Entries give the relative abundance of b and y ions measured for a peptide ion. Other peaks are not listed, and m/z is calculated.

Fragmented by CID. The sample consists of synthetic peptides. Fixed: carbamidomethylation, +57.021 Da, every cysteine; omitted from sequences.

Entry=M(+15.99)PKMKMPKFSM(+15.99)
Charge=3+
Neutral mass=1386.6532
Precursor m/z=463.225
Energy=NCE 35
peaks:
1. 166.053 : 160 <y1>
2. 245.095 : 80 <b2>
3. 253.085 : 40 <y2>
4. 313.154 : 320 <y5^2>
5. 316.667 : 80 <b5^2>
6. 373.190 : 440 <b3>
7. 378.675 : 360 <y6^2>
8. 382.187 : 839 <b6^2>
9. 400.154 : 80 <y3>
10. 430.713 : 360 <b7^2>
11. 442.722 : 200 <y7^2>
12. 494.761 : 40 <b8^2>
13. 504.231 : 80 <b4>
14. 508.242 : 120 <y8^2>
15. 528.249 : 40 <y4>
16. 572.290 : 120 <y9^2>
17. 611.811 : 200 <b10^2>
18. 620.816 : 200 <y10^2>
19. 625.301 : 999 <y5>
20. 632.326 : 240 <b5>
21. 756.342 : 80 <y6>
22. 763.366 : 40 <b6>
//

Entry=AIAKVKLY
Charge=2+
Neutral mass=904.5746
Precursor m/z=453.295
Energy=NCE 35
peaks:
1. 182.081 : 767 <y1>
2. 185.128 : 317 <b2>
3. 256.166 : 61 <b3>
4. 295.165 : 256 <y2>
5. 325.715 : 37 <y5^2>
6. 361.234 : 779 <y6^2>
7. 362.758 : 366 <b7^2>
8. 384.261 : 61 <b4>
9. 417.776 : 146 <y7^2>
10. 423.260 : 110 <y3>
11. 483.329 : 171 <b5>
12. 522.329 : 341 <y4>
13. 611.424 : 183 <b6>
14. 650.424 : 219 <y5>
15. 721.461 : 999 <y6>
16. 724.508 : 670 <b7>
//

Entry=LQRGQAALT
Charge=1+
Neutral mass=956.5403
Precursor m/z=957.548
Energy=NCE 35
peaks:
1. 398.251 : 210 <b3>
2. 455.272 : 50 <b4>
3. 503.282 : 20 <y5>
4. 560.304 : 20 <y6>
5. 583.331 : 90 <b5>
6. 654.368 : 110 <b6>
7. 716.405 : 150 <y7>
8. 725.405 : 330 <b7>
9. 838.489 : 999 <b8>
10. 844.464 : 40 <y8>
//

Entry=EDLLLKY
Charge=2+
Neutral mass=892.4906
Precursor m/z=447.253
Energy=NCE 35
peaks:
1. 182.081 : 150 <y1>
2. 245.077 : 20 <b2>
3. 310.176 : 999 <y2>
4. 325.218 : 10 <y5^2>
5. 356.716 : 20 <b6^2>
6. 358.161 : 30 <b3>
7. 423.260 : 430 <y3>
8. 471.245 : 30 <b4>
9. 536.344 : 130 <y4>
10. 584.329 : 80 <b5>
11. 649.428 : 50 <y5>
12. 712.424 : 80 <b6>
//

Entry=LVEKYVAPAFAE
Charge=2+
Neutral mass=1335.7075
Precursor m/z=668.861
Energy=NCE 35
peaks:
1. 213.160 : 20 <b2>
2. 219.098 : 60 <y2>
3. 342.202 : 10 <b3>
4. 366.166 : 40 <y3>
5. 437.203 : 10 <y4>
6. 470.297 : 30 <b4>
7. 486.282 : 20 <b9^2>
8. 534.256 : 929 <y5>
9. 559.816 : 160 <b10^2>
10. 562.785 : 30 <y10^2>
11. 595.334 : 210 <b11^2>
12. 605.293 : 619 <y6>
13. 612.319 : 40 <y11^2>
14. 633.361 : 50 <b5>
15. 704.361 : 30 <y7>
16. 732.429 : 629 <b6>
17. 803.466 : 999 <b7>
18. 867.425 : 40 <y8>
19. 900.519 : 20 <b8>
20. 971.556 : 120 <b9>
21. 995.520 : 20 <y9>
22. 1118.625 : 240 <b10>
23. 1124.562 : 80 <y10>
24. 1189.662 : 30 <b11>
//

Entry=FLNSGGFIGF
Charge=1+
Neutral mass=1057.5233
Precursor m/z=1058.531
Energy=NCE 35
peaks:
1. 375.203 : 61 <b3>
2. 462.235 : 91 <b4>
3. 519.256 : 61 <b5>
4. 576.278 : 182 <b6>
5. 597.303 : 30 <y6>
6. 684.335 : 151 <y7>
7. 723.346 : 272 <b7>
8. 798.378 : 212 <y8>
9. 836.430 : 999 <b8>
10. 893.452 : 575 <b9>
11. 911.462 : 61 <y9>
//

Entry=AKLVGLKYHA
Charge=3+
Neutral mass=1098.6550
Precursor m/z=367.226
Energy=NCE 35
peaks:
1. 200.139 : 70 <b2>
2. 227.114 : 10 <y2>
3. 259.640 : 20 <y4^2>
4. 313.223 : 30 <b3>
5. 316.182 : 20 <y5^2>
6. 344.692 : 100 <y6^2>
7. 355.750 : 100 <b7^2>
8. 390.177 : 70 <y3>
9. 394.227 : 100 <y7^2>
10. 412.292 : 20 <b4>
11. 437.281 : 10 <b8^2>
12. 450.769 : 999 <y8^2>
13. 469.313 : 30 <b5>
14. 505.811 : 310 <b9^2>
15. 514.816 : 220 <y9^2>
16. 518.272 : 60 <y4>
17. 582.397 : 20 <b6>
18. 688.378 : 170 <y6>
19. 787.446 : 10 <y7>
//

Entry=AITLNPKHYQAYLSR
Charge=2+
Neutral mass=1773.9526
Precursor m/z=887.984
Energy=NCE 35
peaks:
1. 286.176 : 40 <b3>
2. 375.235 : 30 <y3>
3. 399.260 : 20 <b4>
4. 450.732 : 20 <y7^2>
5. 513.303 : 50 <b5>
6. 519.790 : 90 <b9^2>
7. 538.298 : 60 <y4>
8. 583.819 : 50 <b10^2>
9. 609.336 : 90 <y5>
10. 610.356 : 30 <b6>
11. 619.338 : 10 <b11^2>
12. 631.836 : 240 <y10^2>
13. 688.857 : 120 <y11^2>
14. 737.394 : 150 <y6>
15. 738.451 : 60 <b7>
16. 745.399 : 110 <y12^2>
17. 757.412 : 20 <b13^2>
18. 795.923 : 320 <y13^2>
19. 800.928 : 10 <b14^2>
20. 852.465 : 40 <y14^2>
21. 875.510 : 10 <b8>
22. 900.457 : 370 <y7>
23. 1037.516 : 699 <y8>
24. 1038.573 : 300 <b9>
25. 1165.611 : 80 <y9>
26. 1166.632 : 70 <b10>
27. 1237.669 : 30 <b11>
28. 1262.664 : 999 <y10>
29. 1376.707 : 180 <y11>
30. 1400.732 : 30 <b12>
31. 1489.791 : 20 <y12>
32. 1513.816 : 20 <b13>
33. 1590.839 : 20 <y13>
34. 1600.848 : 20 <b14>
//

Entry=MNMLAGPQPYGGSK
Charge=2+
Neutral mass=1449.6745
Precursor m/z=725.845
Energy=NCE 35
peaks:
1. 246.091 : 80 <b2>
2. 348.188 : 60 <y4>
3. 377.131 : 150 <b3>
4. 445.722 : 30 <y9^2>
5. 490.215 : 100 <b4>
6. 561.252 : 240 <b5>
7. 603.303 : 100 <y12^2>
8. 608.304 : 240 <y6>
9. 618.274 : 90 <b6>
10. 660.324 : 30 <y13^2>
11. 833.415 : 300 <y8>
12. 843.385 : 100 <b8>
13. 890.437 : 999 <y9>
14. 961.474 : 539 <y10>
15. 1074.558 : 140 <y11>
16. 1103.501 : 60 <b10>
17. 1160.523 : 10 <b11>
18. 1205.598 : 50 <y12>
19. 1217.544 : 10 <b12>
20. 1304.576 : 20 <b13>
//

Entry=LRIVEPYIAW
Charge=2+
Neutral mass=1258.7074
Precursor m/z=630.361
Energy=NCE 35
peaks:
1. 205.097 : 310 <y1>
2. 270.192 : 20 <b2>
3. 276.134 : 480 <y2>
4. 383.277 : 20 <b3>
5. 389.218 : 50 <y3>
6. 436.255 : 20 <b7^2>
7. 482.345 : 180 <b4>
8. 492.797 : 360 <b8^2>
9. 528.316 : 989 <b9^2>
10. 573.819 : 10 <y9^2>
11. 611.388 : 539 <b5>
12. 649.334 : 420 <y5>
13. 708.440 : 10 <b6>
14. 778.377 : 110 <y6>
15. 871.504 : 180 <b7>
16. 877.445 : 10 <y7>
17. 984.588 : 959 <b8>
18. 990.529 : 20 <y8>
19. 1055.625 : 999 <b9>
//

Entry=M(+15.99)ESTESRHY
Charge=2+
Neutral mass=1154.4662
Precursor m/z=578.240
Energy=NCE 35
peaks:
1. 182.081 : 101 <y1>
2. 277.085 : 203 <b2>
3. 319.140 : 188 <y2>
4. 364.117 : 58 <b3>
5. 419.174 : 72 <b7^2>
6. 440.201 : 348 <y7^2>
7. 475.241 : 174 <y3>
8. 487.703 : 999 <b8^2>
9. 562.273 : 290 <y4>
10. 691.316 : 58 <y5>
11. 792.363 : 159 <y6>
12. 837.341 : 275 <b7>
13. 879.396 : 811 <y7>
14. 974.400 : 116 <b8>
//